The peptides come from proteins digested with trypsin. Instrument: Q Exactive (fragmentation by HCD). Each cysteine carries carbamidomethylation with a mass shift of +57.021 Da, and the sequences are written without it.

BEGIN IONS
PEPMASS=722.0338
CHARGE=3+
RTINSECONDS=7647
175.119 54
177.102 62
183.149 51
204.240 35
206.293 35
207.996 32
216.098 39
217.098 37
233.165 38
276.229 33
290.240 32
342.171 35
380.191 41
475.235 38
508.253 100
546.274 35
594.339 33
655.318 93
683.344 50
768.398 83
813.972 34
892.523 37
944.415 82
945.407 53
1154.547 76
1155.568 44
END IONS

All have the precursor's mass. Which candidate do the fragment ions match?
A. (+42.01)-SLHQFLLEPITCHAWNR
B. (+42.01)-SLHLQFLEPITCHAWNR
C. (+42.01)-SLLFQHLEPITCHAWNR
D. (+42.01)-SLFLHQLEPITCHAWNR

A, that is, (+42.01)-SLHQFLLEPITCHAWNR.

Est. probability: 0.99
Peak assignments:
  508.253 b4
  655.318 b5
  768.398 b6
  944.415 y7
  1154.547 y9
  175.119 y1
  683.344 y5
  380.191 b3
  475.235 y3
  546.274 y4
  342.171 y5++